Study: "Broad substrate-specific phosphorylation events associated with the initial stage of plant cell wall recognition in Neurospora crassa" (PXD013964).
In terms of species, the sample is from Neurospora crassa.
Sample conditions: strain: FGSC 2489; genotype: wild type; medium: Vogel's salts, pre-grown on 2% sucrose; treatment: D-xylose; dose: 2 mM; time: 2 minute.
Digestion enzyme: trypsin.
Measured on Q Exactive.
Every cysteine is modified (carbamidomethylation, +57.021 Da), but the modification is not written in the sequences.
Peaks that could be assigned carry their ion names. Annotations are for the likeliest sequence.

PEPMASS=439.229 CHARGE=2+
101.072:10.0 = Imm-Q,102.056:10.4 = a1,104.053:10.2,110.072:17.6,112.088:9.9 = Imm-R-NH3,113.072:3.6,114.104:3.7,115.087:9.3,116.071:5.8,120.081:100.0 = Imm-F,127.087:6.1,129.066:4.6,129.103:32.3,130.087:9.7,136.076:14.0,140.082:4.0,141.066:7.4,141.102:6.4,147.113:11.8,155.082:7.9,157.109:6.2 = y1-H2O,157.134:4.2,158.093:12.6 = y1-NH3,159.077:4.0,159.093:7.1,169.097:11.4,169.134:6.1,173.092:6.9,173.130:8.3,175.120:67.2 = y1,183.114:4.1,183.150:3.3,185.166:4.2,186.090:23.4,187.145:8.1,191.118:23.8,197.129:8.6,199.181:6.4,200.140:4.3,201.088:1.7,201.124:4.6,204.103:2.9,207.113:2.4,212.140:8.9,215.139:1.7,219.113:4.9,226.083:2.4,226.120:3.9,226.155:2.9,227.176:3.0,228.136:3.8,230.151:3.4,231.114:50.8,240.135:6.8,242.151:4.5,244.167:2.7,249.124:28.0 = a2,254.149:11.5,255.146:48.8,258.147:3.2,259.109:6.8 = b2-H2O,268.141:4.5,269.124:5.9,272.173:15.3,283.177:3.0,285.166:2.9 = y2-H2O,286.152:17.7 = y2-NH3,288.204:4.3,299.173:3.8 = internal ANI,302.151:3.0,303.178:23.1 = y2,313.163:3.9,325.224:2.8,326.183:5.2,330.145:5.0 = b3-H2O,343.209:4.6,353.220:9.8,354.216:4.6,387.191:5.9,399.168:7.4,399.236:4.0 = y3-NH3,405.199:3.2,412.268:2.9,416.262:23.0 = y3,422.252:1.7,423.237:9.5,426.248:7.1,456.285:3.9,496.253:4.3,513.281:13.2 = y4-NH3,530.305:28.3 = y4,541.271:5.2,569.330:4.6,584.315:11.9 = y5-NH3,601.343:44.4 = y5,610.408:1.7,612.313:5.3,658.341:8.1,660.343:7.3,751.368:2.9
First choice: EFANIQR (prob. 99%)
PTMs: none
Molecular formula: C38H60N12O12
Cleavages seen: 5 of 6
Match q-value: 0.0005
Protein's organism: Neurospora crassa
Neutral mass: 876.443 Da
Order taken from the database: E1-F2